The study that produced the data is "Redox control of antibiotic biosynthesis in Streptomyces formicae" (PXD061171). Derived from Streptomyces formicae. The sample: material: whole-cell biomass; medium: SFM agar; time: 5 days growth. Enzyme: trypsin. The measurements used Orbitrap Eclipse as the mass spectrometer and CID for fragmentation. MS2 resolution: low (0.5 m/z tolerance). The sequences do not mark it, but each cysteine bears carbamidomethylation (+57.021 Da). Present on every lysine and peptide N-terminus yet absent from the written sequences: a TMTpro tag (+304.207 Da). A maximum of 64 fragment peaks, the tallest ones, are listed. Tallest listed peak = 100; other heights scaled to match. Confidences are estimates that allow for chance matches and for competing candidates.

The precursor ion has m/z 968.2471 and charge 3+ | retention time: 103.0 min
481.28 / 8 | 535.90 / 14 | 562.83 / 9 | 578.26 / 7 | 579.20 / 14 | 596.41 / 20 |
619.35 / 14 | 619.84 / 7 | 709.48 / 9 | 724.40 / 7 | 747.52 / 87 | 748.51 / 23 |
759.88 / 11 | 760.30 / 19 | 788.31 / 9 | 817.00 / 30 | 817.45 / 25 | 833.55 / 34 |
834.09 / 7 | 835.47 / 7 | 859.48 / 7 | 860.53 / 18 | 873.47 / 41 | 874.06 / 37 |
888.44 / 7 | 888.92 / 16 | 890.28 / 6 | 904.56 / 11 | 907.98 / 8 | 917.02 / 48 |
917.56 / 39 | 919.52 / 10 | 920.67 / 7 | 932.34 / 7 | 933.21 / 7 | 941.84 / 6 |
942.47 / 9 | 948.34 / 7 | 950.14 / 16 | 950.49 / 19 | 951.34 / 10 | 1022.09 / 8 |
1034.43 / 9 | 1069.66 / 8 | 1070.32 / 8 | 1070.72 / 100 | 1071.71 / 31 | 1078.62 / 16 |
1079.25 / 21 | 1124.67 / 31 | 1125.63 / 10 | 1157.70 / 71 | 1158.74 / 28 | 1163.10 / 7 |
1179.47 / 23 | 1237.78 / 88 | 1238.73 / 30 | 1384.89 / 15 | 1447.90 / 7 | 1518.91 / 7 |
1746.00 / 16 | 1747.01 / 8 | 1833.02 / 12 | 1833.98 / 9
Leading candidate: TGALSVAGYLPLAGGISPILPAQK [strong]
Mods: only the fixed ones
Chemical formula: C122[13C]14H226N28[15N]4O36
Mass error: +0.2 ppm
From protein: Peptidase S8/S53 domain-containing protein (KY5_3092, A0A291Q8I4)
Position in protein: 824-847
Organism: Streptomyces formicae
Observed mass: 2901.719 Da
Residues the ladder does not order: T1-A7, P11-L12, P18-I19, P21-K24
Marked peaks:
481.28: b(8)²⁺
535.90: y(7)²⁺
562.83: b(9)²⁺
619.35: b(10)²⁺ or a(4)
724.40: b(12)²⁺
747.52: y(4)
748.51: y(4) M+1
760.30: b(13)²⁺
788.31: b(14)²⁺
817.00: b(15)²⁺
833.55: b(6) or y(14)²⁺
860.53: y(5)
873.47: b(16)²⁺
890.28: y(15)²⁺
904.56: b(7)
907.98: b(17)-H2O²⁺
917.02: b(17)²⁺
1022.09: b(19)²⁺
1069.66: b(20)-H2O²⁺
1070.72: y(7)
1071.71: y(7) M+1
1078.62: b(20)²⁺
1124.67: b(9)
1125.63: b(9) M+1
1157.70: y(8)
1158.74: y(8) M+1
1237.78: b(10)
1238.73: b(10) M+1
1384.89: y(11)
1447.90: b(12)
1518.91: b(13)
1746.00: b(16)
1747.01: b(16) M+1
1833.02: b(17)
1833.98: b(17) M+1